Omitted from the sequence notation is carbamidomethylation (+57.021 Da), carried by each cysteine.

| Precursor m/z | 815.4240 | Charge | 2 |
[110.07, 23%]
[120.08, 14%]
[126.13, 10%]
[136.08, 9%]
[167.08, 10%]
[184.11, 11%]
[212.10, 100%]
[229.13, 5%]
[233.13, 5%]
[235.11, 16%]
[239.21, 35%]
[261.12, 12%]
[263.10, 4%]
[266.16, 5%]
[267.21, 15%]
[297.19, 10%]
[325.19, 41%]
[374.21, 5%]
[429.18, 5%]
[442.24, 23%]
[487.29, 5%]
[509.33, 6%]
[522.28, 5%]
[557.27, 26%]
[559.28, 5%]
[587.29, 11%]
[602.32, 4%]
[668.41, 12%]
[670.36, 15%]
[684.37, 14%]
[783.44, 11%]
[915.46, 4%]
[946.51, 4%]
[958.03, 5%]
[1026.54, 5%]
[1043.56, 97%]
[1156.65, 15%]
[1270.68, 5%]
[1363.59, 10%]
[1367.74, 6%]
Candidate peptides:
- DFPNLPYLIDGTHK (prob. 99%)
Elemental formula: C76H112N18O22; Precursor error: +8.3 ppm; Cleavages seen: 9 of 13; Protein: Glutathione S-transferase Mu 2 (GSTM2, P28161); Position in protein: 56-69; Species: Homo sapiens; Precursor neutral mass: 1628.833 Da; Order taken from the database: D1-F2, G11-K14
Fragment annotation:
[110.07, 23%] imm(H)
[120.08, 14%] imm(F)
[126.13, 10%] n/a
[136.08, 9%] imm(Y)
[167.08, 10%] n/a
[184.11, 11%] int. PN-CO
[212.10, 100%] int. PN
[229.13, 5%] n/a
[233.13, 5%] int. PY-CO
[235.11, 16%] a2
[239.21, 35%] n/a
[261.12, 12%] int. PY
[263.10, 4%] b2
[266.16, 5%] y2-H2O
[267.21, 15%] n/a
[297.19, 10%] n/a
[325.19, 41%] int. PNL
[374.21, 5%] int. LPY
[429.18, 5%] n/a
[442.24, 23%] y4
[487.29, 5%] int. LPYL
[509.33, 6%] n/a
[522.28, 5%] y9 2+
[557.27, 26%] y5
[559.28, 5%] n/a
[587.29, 11%] b5
[602.32, 4%] int. PYLID
[668.41, 12%] n/a
[670.36, 15%] y6
[684.37, 14%] y12 2+
[783.44, 11%] y7
[915.46, 4%] n/a
[946.51, 4%] y8
[958.03, 5%] n/a
[1026.54, 5%] y9-NH3
[1043.56, 97%] y9
[1156.65, 15%] y10
[1270.68, 5%] y11
[1363.59, 10%] n/a
[1367.74, 6%] y12

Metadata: The specimen is from Homo sapiens. Peptide fragmentation: HCD.